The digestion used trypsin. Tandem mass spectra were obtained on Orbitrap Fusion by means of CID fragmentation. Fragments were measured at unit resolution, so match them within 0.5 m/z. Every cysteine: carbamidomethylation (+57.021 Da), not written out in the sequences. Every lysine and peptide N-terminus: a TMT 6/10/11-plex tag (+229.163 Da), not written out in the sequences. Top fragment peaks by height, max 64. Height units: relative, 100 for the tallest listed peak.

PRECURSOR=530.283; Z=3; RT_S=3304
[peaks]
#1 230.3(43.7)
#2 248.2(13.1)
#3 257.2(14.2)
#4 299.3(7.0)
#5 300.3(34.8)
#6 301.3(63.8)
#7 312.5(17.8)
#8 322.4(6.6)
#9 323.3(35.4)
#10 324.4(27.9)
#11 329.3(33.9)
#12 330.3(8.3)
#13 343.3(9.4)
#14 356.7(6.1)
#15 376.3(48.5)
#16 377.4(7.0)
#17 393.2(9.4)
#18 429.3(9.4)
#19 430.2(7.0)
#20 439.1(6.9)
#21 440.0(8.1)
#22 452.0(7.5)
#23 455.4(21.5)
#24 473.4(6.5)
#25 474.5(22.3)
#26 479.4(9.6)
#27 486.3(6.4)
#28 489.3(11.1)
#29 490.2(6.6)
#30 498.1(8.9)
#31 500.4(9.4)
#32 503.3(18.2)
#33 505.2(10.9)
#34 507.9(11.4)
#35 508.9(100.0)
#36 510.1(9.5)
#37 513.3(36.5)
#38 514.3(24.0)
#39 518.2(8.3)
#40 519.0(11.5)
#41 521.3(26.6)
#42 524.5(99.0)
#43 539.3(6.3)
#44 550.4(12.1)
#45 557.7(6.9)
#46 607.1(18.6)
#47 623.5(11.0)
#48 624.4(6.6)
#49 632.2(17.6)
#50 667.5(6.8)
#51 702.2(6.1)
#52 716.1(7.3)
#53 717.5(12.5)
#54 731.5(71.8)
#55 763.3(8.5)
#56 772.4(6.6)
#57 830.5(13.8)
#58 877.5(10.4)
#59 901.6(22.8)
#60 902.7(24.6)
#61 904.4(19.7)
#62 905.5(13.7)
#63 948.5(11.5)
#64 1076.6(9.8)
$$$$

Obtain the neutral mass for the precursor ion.
1587.827 Da, obtained as 3 × (m/z − 1.00728).

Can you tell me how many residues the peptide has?
9 amino acid residues.

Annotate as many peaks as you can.
y_2²⁺ (257.2), y_4²⁺ (356.7), y_1 (376.3), y_1 iso1 (377.4), y_6²⁺ (479.4), b_2 (503.3), y_2 (513.3), precursor-H2O³⁺ (524.5), y_3-H2O (623.5), b_3 (632.2), b_4 (763.3), b_5 (877.5), b_6 (948.5), b_7 (1076.6)

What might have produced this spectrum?
CLEMNAQHK
Conf.: secure